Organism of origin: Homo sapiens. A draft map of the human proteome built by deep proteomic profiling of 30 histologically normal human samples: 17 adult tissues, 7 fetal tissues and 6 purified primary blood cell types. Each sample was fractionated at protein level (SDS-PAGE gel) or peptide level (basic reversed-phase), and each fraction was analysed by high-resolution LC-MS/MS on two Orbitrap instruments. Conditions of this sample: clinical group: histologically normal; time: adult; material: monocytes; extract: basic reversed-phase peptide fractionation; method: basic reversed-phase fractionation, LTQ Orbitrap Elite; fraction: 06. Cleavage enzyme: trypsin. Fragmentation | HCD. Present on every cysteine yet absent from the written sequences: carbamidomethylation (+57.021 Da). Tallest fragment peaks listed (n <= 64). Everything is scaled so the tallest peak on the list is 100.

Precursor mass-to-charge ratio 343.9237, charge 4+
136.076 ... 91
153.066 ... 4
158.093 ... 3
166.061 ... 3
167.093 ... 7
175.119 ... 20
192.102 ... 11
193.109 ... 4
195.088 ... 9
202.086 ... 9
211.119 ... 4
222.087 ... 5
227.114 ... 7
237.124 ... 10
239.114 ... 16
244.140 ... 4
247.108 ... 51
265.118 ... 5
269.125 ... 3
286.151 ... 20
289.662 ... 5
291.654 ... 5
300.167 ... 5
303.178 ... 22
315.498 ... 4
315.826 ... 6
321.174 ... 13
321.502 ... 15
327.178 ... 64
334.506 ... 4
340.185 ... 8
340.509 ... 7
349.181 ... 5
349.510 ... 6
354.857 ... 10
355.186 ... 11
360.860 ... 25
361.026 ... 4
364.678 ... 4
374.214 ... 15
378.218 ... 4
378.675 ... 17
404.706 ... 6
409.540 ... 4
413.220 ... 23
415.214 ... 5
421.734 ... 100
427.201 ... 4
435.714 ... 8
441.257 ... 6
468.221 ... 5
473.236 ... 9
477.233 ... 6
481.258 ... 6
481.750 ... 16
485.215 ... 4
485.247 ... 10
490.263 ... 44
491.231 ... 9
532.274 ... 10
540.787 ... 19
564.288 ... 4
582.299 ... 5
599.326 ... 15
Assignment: EYTHSRPQAQR
Posterior probability: 99%
PTMs: none
Elemental formula: C57H89N21O19
Source protein: Tumor necrosis factor alpha-induced protein 8-like protein 2 (TNFAIP8L2, Q6P589)
Position in protein: 48-58
Order not shown by the fragments: P7-Q8
Peak annotations:
| m/z | ion |
|---|---|
| 136.076 | immonium Y |
| 158.093 | y1-NH3 |
| 175.119 | y1 |
| 211.119 | internal-TH-CO |
| 239.114 | internal-TH |
| 244.140 | internal-SR |
| 265.118 | a2 |
| 286.151 | y2-NH3 |
| 291.654 | y5-NH3^2 |
| 300.167 | y5^2 |
| 303.178 | y2 |
| 327.178 | y8^3 |
| 360.860 | y9^3 |
| 374.214 | y3 |
| 378.218 | y6^2 |
| 378.675 | b6-H2O^2 |
| 413.220 | y7-NH3^2 |
| 415.214 | y10^3 |
| 421.734 | y7^2 |
| 427.201 | b7-H2O^2 |
| 481.258 | y8-H2O^2 |
| 481.750 | y8-NH3^2 |
| 485.247 | y4-NH3 |
| 490.263 | y8^2 |
| 491.231 | b8-H2O^2 |
| 532.274 | y9-NH3^2 |
| 540.787 | y9^2 |
| 582.299 | y5-NH3 |
| 599.326 | y5 |